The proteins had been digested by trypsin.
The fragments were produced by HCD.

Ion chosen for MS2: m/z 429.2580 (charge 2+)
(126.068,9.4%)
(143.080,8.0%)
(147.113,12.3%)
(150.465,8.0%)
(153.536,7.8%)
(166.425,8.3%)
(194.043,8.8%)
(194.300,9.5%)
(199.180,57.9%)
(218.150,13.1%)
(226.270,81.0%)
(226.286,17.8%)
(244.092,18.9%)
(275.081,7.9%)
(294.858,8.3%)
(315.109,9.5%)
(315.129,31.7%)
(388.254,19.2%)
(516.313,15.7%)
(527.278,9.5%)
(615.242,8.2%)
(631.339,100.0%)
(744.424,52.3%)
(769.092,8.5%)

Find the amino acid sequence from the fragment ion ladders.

The neutral mass of the precursor (m/z 429.2580, 2+) is 856.501 Da.

Here is the y series, read from the C-terminus and starting from water plus a proton (19.018):
y1 147.113: +128.095 = K
y2 218.150: +71.037 = A
y4 388.254: +170.104 = maybe A + V, or G + L/I; order not shown
y5 516.313: +128.059 = Q
y6 631.339: +115.026 = D
y7 744.424: +113.085 = L/I
Last y ion to MH+: 113.08 = L/I

Result: LLDQ(170.104 Da)AK, incomplete where a mass is shown. L stands for leucine or isoleucine, which have the same mass.

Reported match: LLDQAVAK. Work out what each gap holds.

Gap 170.104 -> AV (170.106)
Its calculated mass is 856.502 Da, and the precursor gives 856.501.

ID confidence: very strong
What each peak is:
147.113 y1
218.150 y2
388.254 y4
516.313 y5
631.339 y6
744.424 y7
199.180 a2
244.092 DQ internal
315.129 DQA internal